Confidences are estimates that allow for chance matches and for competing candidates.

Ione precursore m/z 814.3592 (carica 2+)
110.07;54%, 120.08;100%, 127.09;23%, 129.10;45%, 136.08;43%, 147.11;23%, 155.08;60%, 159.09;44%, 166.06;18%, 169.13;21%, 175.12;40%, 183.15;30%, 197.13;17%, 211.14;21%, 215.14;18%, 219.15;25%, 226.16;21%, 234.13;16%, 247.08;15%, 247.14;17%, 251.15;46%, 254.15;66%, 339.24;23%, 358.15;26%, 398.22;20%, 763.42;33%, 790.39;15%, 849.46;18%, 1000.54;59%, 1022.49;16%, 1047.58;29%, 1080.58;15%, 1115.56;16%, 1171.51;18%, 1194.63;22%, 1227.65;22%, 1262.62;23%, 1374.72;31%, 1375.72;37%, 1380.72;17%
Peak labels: 120.08 F immonium | 175.12 y1 | 247.08 b2 | 1022.49 y8
Candidates, best first:
* DMMDIEFTVQENR: probable
Formula: C67H106N18O25S2
Theoretical neutral mass: 1626.7018 Da
Precursor error: +1.3 ppm
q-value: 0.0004
Looks chimeric with: GPVIFDPLGTAADVEK, charge 2, m/z 814.93; its peaks: 147.11 y1 | 155.08 b2 | 254.15 b3 | 790.39 y8 | 1000.54 y10 | 1115.56 y11 | 1262.62 y12 | 1375.72 y13

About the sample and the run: Cleavage enzyme: trypsin. The spectra were recorded with HCD fragmentation.